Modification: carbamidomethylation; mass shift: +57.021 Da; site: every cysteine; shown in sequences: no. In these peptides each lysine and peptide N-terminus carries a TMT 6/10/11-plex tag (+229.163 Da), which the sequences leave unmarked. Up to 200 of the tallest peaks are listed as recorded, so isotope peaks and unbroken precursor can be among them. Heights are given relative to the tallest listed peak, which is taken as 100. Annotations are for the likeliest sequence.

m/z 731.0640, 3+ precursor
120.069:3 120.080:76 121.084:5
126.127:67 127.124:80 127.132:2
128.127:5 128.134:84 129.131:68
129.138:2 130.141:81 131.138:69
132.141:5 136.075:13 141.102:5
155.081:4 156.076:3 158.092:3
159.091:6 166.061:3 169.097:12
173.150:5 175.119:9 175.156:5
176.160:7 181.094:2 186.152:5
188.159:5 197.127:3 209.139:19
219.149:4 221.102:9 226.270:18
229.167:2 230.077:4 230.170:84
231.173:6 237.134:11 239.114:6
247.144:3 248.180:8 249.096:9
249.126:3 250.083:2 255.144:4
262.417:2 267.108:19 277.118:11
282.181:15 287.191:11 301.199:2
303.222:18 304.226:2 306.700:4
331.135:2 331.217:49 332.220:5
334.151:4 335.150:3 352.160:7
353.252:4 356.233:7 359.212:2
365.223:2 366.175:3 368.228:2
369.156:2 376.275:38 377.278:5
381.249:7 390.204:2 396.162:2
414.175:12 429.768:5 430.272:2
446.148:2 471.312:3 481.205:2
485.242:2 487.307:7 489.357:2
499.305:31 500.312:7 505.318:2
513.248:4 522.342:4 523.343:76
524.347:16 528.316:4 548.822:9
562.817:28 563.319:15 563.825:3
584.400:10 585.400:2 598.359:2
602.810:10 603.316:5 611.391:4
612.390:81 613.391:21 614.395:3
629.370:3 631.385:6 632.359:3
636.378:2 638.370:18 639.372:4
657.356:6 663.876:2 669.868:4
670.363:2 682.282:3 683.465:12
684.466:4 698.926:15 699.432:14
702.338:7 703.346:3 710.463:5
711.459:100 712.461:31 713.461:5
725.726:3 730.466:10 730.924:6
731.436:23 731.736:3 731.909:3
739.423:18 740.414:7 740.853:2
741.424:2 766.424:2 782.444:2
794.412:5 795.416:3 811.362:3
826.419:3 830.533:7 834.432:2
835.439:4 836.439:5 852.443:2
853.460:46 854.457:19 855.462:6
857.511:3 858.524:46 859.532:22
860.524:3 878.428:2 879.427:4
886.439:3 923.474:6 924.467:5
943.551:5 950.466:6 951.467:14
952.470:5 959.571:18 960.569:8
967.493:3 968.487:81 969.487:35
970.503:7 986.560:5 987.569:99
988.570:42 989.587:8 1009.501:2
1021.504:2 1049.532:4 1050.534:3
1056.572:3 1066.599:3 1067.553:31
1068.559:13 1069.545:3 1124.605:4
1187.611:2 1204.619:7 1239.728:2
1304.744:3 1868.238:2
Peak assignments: y1 at 376.28; y2 at 523.34; y3 at 638.37; y4 at 739.42; y5 at 853.46; y6 at 968.49; y7 at 1067.55; y8 at 1204.62; y8++ at 602.81; b1 at 331.22; b3 at 499.31; b4 at 612.39; b5 at 711.46; b6 at 858.52; b7 at 987.57; b8++ at 562.82; b10++ at 669.87; y5-NH3 at 836.44; y6-NH3 at 951.47; a1 at 303.22; a3 at 471.31; a4 at 584.40; a5 at 683.47; a6 at 830.53; a7 at 959.57; internal-PA-CO at 141.10; internal-PA at 169.10; internal-HV-CO at 209.14; internal-VF-CO at 219.15; internal-N(deam)N at 230.08; internal-HV at 237.13; internal-EH-CO at 239.11; internal-VF at 247.14; internal-EH-H2O at 249.10; internal-EH at 267.11; internal-FE at 277.12; internal-PAL at 282.18; internal-HVN(deam) at 352.16; internal-EHV at 366.18; internal-PALV at 381.25; internal-FEH at 414.18; internal-N(deam)NTD at 446.15; internal-EHVN(deam) at 481.21; internal-VFEH at 513.25; internal-PALVF at 528.32; internal-PALVFE at 657.36; Imm-F at 120.08; tag ion at 230.17; reporter at 126.13; reporter at 127.12; reporter at 127.13; reporter at 128.13; reporter at 128.13; reporter at 129.13; reporter at 129.14; reporter at 130.14; reporter at 131.14; Imm-F 13C at 121.08; reporter 13C at 132.14; tag ion 13C at 231.17; a1 13C at 304.23; b1 13C at 332.22; y1 13C at 377.28; b3 13C at 500.31; y2 13C at 524.35; b8++ 13C at 563.32; b8++ 13C2 at 563.83; a4 13C at 585.40; y8++ 13C at 603.32; b4 13C at 613.39; b4 13C2 at 614.40; y3 13C at 639.37; b10++ 13C at 670.36; a5 13C at 684.47; b5 13C at 712.46; b5 13C2 at 713.46; y5 13C at 854.46; y5 13C2 at 855.46; b6 13C at 859.53; y6-NH3 13C at 952.47; a7 13C at 960.57; y6 13C at 969.49; b7 13C at 988.57; y7 13C at 1068.56
Sequences that fit:
1) TPALVFEHVN(deam)NTDFK (prob. 0.99)
Modifications: deamidation on N10
Mass error: -1.1 ppm
Residues whose order the peaks leave open: P2-A3

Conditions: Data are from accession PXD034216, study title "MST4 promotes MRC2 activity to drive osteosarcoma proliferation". Sampled organism(s): Homo sapiens. The sample: strain: SaOS-2; material: osteosarcoma cells; tmt mix: MST4 overexpression and empty vector control, three replicates each. The digesting enzyme was trypsin. Setup: Orbitrap Fusion, HCD.